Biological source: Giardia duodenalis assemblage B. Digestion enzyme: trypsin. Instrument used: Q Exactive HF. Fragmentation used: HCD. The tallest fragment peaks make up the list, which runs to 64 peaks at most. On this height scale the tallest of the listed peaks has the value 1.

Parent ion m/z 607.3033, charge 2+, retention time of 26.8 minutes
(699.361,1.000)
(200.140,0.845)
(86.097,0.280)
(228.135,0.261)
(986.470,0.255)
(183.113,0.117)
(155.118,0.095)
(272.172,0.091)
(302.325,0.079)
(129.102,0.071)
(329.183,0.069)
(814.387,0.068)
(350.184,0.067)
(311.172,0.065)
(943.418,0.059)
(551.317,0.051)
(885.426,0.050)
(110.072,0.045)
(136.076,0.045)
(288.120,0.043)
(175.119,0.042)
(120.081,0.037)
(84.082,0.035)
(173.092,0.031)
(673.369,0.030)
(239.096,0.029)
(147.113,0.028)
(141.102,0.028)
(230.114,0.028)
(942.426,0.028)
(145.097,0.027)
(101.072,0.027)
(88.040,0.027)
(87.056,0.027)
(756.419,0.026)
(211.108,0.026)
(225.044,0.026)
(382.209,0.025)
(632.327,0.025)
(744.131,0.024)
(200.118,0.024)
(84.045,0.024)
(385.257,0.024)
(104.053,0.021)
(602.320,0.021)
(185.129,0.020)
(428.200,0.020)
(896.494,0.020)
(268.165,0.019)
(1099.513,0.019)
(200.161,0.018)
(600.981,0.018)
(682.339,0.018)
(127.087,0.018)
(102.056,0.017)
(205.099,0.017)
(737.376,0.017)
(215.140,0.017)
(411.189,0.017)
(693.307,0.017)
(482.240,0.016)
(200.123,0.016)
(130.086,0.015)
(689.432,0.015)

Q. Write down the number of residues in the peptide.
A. It has 11 residues.

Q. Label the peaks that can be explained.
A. 86.10 -> Imm-L/I, 87.06 -> a1, 88.04 -> Imm-D, 145.10 -> int(TA-CO), 173.09 -> int(TA), 175.12 -> y1, 200.14 -> a2, 211.11 -> b2-NH3, 215.14 -> int(IT), 228.14 -> b2, 272.17 -> y2, 288.12 -> int(TAD), 311.17 -> b3-H2O, 329.18 -> b3, 350.18 -> y6++, 382.21 -> b4-H2O, 385.26 -> y3, 682.34 -> y6-NH3, 699.36 -> y6, 814.39 -> y7, 885.43 -> y8, 986.47 -> y9

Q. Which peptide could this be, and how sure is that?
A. NITADPGC[Carbamidomethyl]IPR (99%)

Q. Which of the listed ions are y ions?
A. y1, y2, y3, y6, y7, y8 and y9.

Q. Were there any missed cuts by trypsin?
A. Zero.